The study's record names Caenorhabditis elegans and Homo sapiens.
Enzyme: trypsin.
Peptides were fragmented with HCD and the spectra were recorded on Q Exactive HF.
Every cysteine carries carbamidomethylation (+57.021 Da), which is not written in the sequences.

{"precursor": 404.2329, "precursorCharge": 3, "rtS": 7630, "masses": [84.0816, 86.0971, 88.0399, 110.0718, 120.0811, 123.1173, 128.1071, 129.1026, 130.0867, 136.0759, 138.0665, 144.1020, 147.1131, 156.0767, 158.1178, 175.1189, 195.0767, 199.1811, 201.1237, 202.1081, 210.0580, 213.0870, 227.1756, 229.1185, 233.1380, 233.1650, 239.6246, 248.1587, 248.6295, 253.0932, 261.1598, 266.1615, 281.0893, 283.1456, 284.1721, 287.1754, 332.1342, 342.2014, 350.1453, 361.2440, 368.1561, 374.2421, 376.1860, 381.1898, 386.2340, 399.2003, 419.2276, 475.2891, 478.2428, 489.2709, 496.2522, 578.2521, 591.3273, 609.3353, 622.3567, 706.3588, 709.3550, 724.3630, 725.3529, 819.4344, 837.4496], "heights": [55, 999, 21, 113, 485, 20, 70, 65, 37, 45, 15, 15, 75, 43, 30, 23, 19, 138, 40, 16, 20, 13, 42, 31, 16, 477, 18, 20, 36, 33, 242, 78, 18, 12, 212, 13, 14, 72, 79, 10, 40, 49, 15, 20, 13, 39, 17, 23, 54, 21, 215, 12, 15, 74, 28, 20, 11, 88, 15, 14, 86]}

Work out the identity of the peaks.
84.08: imm(K-NH3), 86.10: imm(L/I), 88.04: imm(D), 110.07: imm(H), 120.08: imm(F), 129.10: y1-H2O, 130.09: y1-NH3, 147.11: y1, 199.18: int. IL-CO, 201.12: int. LD-CO, 213.09: int. PD, 227.18: int. IL, 229.12: int. LD, 233.17: a2, 239.62: y4-H2O^2, 248.63: y4^2, 253.09: int. DH, 261.16: b2, 266.16: y2-H2O, 284.17: y2, 342.20: int. ILD, 350.15: int. PDH, 374.24: b3, 381.19: y3-H2O, 399.20: y3, 419.23: y7^2, 478.24: y4-H2O, 489.27: int. FILD, 496.25: y4, 591.33: y5-H2O, 609.34: y5, 706.36: y6-H2O, 724.36: y6, 819.43: y7-H2O, 837.45: y7

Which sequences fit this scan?
LFILDLPDHK
Estimated confidence: 99%
Could also be: n/a